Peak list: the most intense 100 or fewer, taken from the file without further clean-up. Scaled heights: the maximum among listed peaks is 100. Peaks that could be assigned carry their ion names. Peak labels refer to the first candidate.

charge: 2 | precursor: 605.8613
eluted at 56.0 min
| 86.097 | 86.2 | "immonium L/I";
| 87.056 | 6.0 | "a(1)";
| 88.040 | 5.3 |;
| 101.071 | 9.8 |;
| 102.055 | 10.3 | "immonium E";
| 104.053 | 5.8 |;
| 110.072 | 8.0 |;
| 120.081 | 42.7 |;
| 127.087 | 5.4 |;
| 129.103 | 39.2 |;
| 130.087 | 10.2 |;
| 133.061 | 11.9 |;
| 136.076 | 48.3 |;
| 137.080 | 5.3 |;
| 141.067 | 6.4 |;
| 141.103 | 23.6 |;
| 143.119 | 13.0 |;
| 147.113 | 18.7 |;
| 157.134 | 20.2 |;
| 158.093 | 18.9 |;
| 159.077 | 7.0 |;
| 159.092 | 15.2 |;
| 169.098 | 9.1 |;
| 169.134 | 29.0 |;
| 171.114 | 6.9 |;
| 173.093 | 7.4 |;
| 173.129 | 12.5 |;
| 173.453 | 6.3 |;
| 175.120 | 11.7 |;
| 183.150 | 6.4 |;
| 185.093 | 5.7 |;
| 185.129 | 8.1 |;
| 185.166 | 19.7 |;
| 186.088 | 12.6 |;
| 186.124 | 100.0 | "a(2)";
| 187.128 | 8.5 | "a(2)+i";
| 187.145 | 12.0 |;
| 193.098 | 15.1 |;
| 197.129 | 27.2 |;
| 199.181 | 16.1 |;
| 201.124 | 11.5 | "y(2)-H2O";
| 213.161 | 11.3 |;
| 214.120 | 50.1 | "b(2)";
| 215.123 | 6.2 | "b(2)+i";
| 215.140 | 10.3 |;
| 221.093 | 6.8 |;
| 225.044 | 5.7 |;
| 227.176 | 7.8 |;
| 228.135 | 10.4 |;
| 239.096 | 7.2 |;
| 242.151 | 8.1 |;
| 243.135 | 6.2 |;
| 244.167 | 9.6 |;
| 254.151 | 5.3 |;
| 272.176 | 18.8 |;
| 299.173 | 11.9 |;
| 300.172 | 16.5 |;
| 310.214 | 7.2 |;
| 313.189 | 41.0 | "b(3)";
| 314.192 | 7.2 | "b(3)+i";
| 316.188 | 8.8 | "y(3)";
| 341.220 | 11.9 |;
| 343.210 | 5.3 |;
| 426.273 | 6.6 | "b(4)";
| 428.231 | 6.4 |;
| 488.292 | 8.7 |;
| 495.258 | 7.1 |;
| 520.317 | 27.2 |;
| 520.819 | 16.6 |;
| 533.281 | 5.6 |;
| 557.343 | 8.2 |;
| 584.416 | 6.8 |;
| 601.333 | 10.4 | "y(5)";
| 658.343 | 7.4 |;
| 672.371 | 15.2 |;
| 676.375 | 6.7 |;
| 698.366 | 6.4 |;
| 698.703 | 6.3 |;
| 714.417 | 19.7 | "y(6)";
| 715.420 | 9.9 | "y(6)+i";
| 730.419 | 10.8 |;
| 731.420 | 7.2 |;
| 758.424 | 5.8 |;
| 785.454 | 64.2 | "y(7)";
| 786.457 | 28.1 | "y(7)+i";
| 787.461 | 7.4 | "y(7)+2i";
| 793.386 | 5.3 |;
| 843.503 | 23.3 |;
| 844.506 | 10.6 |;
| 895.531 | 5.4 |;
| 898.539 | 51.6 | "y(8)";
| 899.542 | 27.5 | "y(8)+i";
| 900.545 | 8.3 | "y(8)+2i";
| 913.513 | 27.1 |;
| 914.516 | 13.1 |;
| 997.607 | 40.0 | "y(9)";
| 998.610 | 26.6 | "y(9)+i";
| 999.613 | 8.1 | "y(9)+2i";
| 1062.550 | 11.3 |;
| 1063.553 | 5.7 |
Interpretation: NVVLALREPSL (confidence 0.65); or NVLVALREPSL (confidence 0.10)
Two adjacent residues could be the other way round.

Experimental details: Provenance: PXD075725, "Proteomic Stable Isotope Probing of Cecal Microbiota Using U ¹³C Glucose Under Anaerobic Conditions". Sample conditions: organism: mouse cecal microbiota; treatment: 100% U-13C glucose labelling; medium: deoxygenated M9 medium with 0.3 g/L sodium thioglycolate; setting: anaerobic incubation. The peptides come from proteins digested with trypsin. Mass spectrometer Orbitrap Fusion Lumos, fragmentation HCD.